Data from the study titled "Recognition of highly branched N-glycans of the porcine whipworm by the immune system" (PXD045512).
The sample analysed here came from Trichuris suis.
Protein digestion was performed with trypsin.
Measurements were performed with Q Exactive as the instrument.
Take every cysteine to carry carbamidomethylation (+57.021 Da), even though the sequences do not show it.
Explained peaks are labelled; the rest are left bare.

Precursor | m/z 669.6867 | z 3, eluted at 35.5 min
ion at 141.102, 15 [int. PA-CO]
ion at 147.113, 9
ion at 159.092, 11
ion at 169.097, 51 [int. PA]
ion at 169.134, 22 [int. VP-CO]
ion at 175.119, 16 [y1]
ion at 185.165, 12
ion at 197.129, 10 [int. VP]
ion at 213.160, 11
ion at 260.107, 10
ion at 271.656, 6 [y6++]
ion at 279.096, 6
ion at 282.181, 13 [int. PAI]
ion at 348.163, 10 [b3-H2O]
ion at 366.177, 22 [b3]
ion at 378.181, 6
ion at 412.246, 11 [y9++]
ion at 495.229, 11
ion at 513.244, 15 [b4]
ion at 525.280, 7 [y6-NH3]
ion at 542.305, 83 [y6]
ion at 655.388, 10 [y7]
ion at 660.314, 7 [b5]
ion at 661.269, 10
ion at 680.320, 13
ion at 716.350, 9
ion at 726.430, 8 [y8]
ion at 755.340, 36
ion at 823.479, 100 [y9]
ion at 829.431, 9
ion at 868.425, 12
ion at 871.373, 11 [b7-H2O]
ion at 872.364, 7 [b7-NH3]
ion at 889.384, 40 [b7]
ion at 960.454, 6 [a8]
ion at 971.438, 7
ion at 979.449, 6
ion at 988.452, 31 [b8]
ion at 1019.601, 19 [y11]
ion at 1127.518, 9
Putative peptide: EVHFFNDVPVPAIPAAGAR, probability 99%
Mods: none | Monoisotopic mass: 2006.0374 Da | Error: +0.4 ppm | Backbone bonds with an ion: 10 of 18 | Organism: Trichuris suis